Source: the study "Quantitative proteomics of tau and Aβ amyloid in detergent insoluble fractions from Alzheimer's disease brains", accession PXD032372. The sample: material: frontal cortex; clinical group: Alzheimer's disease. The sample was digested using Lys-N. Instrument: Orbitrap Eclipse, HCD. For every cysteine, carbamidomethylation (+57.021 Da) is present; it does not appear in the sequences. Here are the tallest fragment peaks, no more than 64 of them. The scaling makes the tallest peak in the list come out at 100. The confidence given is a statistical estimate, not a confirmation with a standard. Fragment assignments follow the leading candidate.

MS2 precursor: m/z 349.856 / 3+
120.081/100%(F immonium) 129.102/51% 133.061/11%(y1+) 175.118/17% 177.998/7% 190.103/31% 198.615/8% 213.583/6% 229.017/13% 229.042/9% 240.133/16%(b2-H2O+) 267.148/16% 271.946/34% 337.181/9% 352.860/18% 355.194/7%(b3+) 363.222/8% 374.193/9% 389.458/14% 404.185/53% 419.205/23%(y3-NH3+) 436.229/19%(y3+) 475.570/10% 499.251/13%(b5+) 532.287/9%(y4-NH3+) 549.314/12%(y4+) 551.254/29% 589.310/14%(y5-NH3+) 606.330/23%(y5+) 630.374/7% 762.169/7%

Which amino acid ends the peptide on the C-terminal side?
Asparagine (N)

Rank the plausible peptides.
* KEPSGLRFN [high, 99%]

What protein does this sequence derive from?
Glutaminase kidney isoform, mitochondrial (GLS, O94925), residues 311 to 319.

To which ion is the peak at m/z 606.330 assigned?
m/z 606.330: y5+, the last 5 residues (GLRFN), charge 1+.

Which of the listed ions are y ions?
y1, y3, y4 and y5.

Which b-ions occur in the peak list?
b3 and b5.